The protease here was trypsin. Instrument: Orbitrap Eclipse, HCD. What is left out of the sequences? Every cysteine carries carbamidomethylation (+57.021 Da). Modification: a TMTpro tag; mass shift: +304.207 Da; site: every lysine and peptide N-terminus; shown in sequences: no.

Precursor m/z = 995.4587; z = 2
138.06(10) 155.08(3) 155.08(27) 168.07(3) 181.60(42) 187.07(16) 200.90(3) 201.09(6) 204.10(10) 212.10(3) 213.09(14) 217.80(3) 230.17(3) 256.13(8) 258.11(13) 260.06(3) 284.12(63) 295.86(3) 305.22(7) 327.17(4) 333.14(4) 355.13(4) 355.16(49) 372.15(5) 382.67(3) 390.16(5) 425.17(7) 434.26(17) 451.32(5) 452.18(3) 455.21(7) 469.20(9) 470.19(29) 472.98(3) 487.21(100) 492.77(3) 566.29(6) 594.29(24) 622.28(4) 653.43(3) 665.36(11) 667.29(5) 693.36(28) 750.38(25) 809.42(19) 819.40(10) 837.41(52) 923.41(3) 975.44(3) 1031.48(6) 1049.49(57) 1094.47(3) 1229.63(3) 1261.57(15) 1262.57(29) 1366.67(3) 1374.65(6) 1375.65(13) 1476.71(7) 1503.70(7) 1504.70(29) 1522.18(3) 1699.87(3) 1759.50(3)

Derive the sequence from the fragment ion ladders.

The precursor at m/z 995.4587, charge 2+, has a neutral mass of 1988.903 Da.

Reading from the C-terminal end, the y series starts at water plus a proton (19.018):
y2 204.10: +185.08 = a gap (could be A + N, or G + Q, in either order)
y3 333.14: +129.04 = E
y4 390.16: +57.02 = G
y5 487.21: +97.05 = P
Subtract the last y ion from the whole peptide (MH+): 1502.70 = a stretch that the mass alone does not identify

Take a proton (1.007) as the start and read the b series from the N-terminus:
b1 434.26: +433.25 = E with the terminal +304.21
b2 594.29: +160.03 = C(+57.02)
b3 693.36: +99.07 = V
b4 750.38: +57.02 = G
b5 837.41: +87.03 = S
b7 1049.49: +212.08 = a gap (could be D + P, in either order)
b9 1261.57: +212.08 = a gap (could be D + P, in either order)
b10 1374.65: +113.08 = L/I
b11 1503.70: +129.05 = E

Sequence with mass gaps: ECVGS<212.08><212.08>LEPGE<185.08>. Any L could be I.

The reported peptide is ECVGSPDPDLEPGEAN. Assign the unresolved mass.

212.08: PD, 212.080 by calculation
212.08: PD, 212.080 by calculation
185.08: AN, 185.080 by calculation
Whole peptide: calculated 1988.896 Da, measured 1988.903.

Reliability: firm, 99%
Assigned peaks:
| m/z | ion |
|---|---|
| 155.08 | internal PG |
| 187.07 | y2-NH3 |
| 201.09 | internal EA |
| 204.10 | y2 |
| 213.09 | internal PD |
| 258.11 | internal GEA |
| 284.12 | internal EPG |
| 305.22 | whole tag |
| 333.14 | y3 |
| 355.16 | internal PGEA |
| 372.15 | y4-H2O |
| 390.16 | y4 |
| 425.17 | internal PDPD |
| 434.26 | b1 |
| 455.21 | internal PDLE |
| 469.20 | y5-H2O |
| 470.19 | y5-NH3 |
| 487.21 | y5 |
| 566.29 | a2 |
| 594.29 | b2 |
| 665.36 | a3 |
| 667.29 | internal PDPDLE |
| 693.36 | b3 |
| 750.38 | b4 |
| 809.42 | a5 |
| 819.40 | b5-H2O |
| 837.41 | b5 |
| 923.41 | y9-H2O |
| 1031.48 | b7-H2O |
| 1049.49 | b7 |
| 1261.57 | b9 |
| 1374.65 | b10 |
| 1503.70 | b11 |